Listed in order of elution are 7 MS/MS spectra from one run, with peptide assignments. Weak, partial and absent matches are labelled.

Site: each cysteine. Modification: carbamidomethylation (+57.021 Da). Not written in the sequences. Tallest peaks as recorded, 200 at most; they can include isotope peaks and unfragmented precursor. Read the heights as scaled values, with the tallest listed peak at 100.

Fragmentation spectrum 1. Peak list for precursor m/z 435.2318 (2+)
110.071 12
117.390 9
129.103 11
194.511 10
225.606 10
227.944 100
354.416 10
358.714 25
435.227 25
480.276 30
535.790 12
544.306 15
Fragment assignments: 480.276 = y4, 129.103 = y1-H2O
Possible peptides:
1) KCTYGIK - 55%
Observed mass: 868.449 Da

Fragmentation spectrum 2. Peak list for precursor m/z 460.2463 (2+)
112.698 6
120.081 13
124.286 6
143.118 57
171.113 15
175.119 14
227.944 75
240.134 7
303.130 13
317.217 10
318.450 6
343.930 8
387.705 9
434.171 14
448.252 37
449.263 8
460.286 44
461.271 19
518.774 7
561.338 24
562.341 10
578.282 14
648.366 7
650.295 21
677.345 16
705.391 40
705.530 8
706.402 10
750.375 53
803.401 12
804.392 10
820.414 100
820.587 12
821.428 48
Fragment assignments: no assignments
Possible peptides: no reliable match
Observed mass: 918.478 Da

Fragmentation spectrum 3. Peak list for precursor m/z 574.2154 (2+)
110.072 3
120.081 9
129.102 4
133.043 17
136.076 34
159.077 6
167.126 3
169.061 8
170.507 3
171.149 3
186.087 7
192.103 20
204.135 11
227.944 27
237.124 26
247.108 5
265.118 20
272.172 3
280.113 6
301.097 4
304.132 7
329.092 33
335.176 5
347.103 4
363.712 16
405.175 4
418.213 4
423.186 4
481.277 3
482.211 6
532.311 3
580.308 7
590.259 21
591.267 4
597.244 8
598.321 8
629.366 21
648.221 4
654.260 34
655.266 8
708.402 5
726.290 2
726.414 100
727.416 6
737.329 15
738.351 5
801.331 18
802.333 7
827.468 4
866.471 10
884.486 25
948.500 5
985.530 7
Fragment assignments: 204.135 = y2, 335.176 = y3, 482.211 = y4, 597.244 = y5, 654.260 = y6, 801.331 = y7, 347.103 = b3, 129.102 = y1-H2O, 418.213 = y4-CH4SO, 590.259 = y6-CH4SO, 737.329 = y7-CH4SO, 169.061 = b2-H2O, 329.092 = b3-H2O, 159.077 = a2, 120.081 = imm. F, 133.043 = imm. C(cam), 591.267 = y6-CH4SO isotope, 655.266 = y6 isotope, 802.333 = y7 isotope
Possible peptides:
1) EGCFGDM(ox)MGK - 90%
2) EGCFGDMM(ox)GK - 5%
The fragments leave the site open.
Formula: C45H70N12O17S3
Calculated monoisotopic mass: 1146.4144 Da
Observed mass: 1146.416 Da
Probably co-isolated: YTGTPPSNLAK, charge 2, m/z 574.80; its peaks: 265.118 = b2, 423.186 = b4, 532.311 = y5, 629.366 = y6, 726.414 = y7, 827.468 = y8, 884.486 = y9, 985.530 = y10

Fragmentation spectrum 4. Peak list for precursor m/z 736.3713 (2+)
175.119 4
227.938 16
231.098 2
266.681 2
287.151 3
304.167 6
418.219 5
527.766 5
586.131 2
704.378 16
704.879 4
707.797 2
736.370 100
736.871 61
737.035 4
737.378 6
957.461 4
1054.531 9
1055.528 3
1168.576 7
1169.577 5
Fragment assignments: 175.119 = y1, 304.167 = y2, 957.461 = y9, 1054.531 = y10, 527.766 = y10++, 418.219 = b3, 1168.576 = b11, 287.151 = b2-NH3, 736.370 = p++, 736.871 = p++ isotope, 737.378 = p++ 2nd isotope, 1055.528 = y10 isotope, 1169.577 = b11 isotope
Possible peptides:
1) FRNPPGEGALEER - 85%
Formula: C63H98N20O21
Calculated monoisotopic mass: 1470.7215 Da
Observed mass: 1470.728 Da

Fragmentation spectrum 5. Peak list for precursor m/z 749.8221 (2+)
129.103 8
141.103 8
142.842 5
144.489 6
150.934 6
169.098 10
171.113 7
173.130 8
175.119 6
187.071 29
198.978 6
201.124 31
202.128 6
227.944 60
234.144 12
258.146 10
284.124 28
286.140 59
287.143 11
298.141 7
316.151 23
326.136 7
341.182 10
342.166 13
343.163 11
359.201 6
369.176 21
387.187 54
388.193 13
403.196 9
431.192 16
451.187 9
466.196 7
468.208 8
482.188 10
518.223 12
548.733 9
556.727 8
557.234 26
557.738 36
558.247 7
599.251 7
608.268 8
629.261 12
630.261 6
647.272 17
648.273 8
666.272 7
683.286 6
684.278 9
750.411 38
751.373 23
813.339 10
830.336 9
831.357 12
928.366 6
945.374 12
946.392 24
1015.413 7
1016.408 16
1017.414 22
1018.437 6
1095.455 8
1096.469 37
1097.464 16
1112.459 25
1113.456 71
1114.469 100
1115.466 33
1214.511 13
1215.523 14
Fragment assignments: no assignments
Possible peptides: no peptide assigned
Observed mass: 1497.630 Da

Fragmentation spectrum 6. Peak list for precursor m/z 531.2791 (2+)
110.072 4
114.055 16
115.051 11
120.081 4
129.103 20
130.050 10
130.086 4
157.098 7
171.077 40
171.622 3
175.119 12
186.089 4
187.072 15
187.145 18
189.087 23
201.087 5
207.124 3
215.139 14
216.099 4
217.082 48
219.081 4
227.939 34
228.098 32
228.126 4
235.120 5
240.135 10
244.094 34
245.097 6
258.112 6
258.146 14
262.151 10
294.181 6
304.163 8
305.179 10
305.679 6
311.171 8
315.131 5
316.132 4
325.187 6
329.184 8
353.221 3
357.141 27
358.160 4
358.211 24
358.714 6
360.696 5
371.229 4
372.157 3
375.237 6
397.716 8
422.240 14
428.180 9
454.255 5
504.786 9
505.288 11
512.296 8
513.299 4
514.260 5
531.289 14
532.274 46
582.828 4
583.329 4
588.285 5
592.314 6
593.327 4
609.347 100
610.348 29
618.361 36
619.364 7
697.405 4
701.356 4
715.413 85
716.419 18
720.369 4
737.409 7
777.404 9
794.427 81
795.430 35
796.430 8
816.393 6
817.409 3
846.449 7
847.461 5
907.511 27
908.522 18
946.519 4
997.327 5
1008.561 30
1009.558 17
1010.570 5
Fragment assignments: no assignments
Possible peptides: no peptide assigned
Observed mass: 1060.544 Da

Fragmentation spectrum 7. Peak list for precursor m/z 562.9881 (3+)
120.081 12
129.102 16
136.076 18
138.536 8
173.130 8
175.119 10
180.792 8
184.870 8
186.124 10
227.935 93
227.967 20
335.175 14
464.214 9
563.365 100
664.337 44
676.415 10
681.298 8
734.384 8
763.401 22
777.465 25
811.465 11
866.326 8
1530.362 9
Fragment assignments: 335.175 = y3, 464.214 = y4, 664.337 = y6, 763.401 = y7, 811.465 = b8, 129.102 = y1-H2O, 186.124 = y2-H2O
Possible peptides:
1) EKIGVLGNLVSLEMGK - 90%
Formula: C74H131N19O23S
Calculated monoisotopic mass: 1685.9386 Da
Observed mass: 1685.942 Da

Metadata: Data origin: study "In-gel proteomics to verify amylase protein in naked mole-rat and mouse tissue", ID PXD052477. The study covers Mus musculus and Heterocephalus glaber. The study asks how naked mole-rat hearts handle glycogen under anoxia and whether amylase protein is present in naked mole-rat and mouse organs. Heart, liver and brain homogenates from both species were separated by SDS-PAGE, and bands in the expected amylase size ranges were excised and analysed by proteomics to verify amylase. Experimental condition: extract: in-gel tryptic digest. The enzyme used for digestion was trypsin. Tandem mass spectra were obtained on Orbitrap Exploris 480 by means of HCD fragmentation.